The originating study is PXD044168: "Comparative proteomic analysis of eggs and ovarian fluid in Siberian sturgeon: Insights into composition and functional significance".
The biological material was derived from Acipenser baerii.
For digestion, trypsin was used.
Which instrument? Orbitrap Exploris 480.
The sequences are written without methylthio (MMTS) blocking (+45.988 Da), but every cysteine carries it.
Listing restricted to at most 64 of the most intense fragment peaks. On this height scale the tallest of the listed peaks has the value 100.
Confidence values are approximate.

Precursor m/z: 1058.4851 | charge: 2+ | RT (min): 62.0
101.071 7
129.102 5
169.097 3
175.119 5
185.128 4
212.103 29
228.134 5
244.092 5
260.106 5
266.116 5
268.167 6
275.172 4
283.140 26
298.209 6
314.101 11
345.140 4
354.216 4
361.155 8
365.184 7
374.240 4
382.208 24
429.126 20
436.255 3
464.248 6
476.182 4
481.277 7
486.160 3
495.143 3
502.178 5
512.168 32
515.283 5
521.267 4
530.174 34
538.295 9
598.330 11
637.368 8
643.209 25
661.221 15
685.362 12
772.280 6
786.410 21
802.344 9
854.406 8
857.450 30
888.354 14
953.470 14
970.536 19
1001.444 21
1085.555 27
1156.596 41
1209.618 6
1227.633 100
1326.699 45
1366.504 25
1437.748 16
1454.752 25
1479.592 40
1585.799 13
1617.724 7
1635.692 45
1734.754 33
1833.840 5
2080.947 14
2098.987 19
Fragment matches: [(175.119, "y1 +R"), (802.344, "y7"), (1001.444, "y9 +AQ"), (1366.504, "y12 +CTD"), (1479.592, "y13 +L"), (1635.692, "y15 +GV"), (1734.754, "y16 +V"), (1833.840, "y17 +V"), (212.103, "b2 +NP"), (283.140, "b3 +A"), (382.208, "b4 +V"), (481.277, "b5 +V"), (538.295, "b6 +G"), (637.368, "b7 +V"), (266.116, "b3-NH3"), (365.184, "b4-NH3"), (464.248, "b5-NH3"), (521.267, "b6-NH3"), (354.216, "a4"), (268.167, "internal-PAV"), (101.071, "immonium Q")]
Best match: NPAVVGVLCTDAQGHNLGCR
Confidence: confident
PTMs: only the fixed ones; Formula: C85H142N28O27S4; Error: +3.5 ppm; Explained intensity: 33%; Bond coverage: 10 of 19; Protein: Ragulator complex protein LAMTOR5 (LAMTOR5, A0AAD8CNB8); Position in protein: 15-34; Neutral mass: 2114.956 Da; Residues whose order the peaks leave open: N1-P2, C9-D11, A12-Q13, G14-C19